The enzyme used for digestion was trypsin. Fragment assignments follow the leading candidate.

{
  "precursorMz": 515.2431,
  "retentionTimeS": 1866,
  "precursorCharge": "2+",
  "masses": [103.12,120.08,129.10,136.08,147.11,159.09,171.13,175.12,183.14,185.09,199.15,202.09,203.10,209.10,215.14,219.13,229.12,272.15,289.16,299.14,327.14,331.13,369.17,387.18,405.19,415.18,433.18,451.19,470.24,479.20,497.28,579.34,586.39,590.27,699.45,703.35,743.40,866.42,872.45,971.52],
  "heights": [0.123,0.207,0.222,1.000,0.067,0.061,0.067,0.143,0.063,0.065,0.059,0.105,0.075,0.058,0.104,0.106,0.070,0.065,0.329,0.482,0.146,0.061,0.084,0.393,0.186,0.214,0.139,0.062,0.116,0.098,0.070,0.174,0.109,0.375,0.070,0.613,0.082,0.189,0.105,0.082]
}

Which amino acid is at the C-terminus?
Arginine, written R.

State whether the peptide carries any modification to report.
No reportable modification.

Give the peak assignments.
175.12 → y1 +R
289.16 → y2 +N
590.27 → y4 +WD
703.35 → y5 +I
866.42 → y6 +Y
327.14 → b2 +YY
299.14 → a2
136.08 → immonium Y

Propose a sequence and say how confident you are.
YYIWDNR
How sure: 98%

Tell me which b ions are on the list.
b2.

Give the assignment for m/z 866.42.
The ion observed at m/z 866.42 is y6. It represents the last 6 residues (YIWDNR), charge 1+.

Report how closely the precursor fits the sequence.
m/z calculated: 515.2431. Resulting error: +0.1 ppm.